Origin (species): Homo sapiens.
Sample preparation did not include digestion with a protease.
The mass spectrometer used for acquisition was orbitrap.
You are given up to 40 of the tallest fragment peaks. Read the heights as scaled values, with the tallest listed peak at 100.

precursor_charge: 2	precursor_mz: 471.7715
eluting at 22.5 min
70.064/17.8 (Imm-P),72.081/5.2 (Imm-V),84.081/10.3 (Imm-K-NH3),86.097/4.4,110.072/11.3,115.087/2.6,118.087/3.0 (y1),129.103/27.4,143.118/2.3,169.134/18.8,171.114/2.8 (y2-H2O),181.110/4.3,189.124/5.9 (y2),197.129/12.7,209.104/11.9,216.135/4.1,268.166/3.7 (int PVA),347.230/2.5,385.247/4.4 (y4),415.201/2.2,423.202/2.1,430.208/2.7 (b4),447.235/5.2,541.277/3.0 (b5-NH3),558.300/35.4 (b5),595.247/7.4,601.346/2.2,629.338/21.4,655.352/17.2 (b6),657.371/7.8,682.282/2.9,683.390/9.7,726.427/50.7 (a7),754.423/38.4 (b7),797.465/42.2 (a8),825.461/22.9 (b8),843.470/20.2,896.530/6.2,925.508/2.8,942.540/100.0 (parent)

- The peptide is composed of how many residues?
  9 amino acid residues.

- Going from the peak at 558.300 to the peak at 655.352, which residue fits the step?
  The interval measures 97.052 and matches proline (P), residue mass 97.053.

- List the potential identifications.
  1. RESGKPVAV	99%
Likely interfering peptide: HAVDGDSKL [z=2] - 209.104 b2, 347.230 y3, 423.202 b4, 595.247 b6, 682.282 b7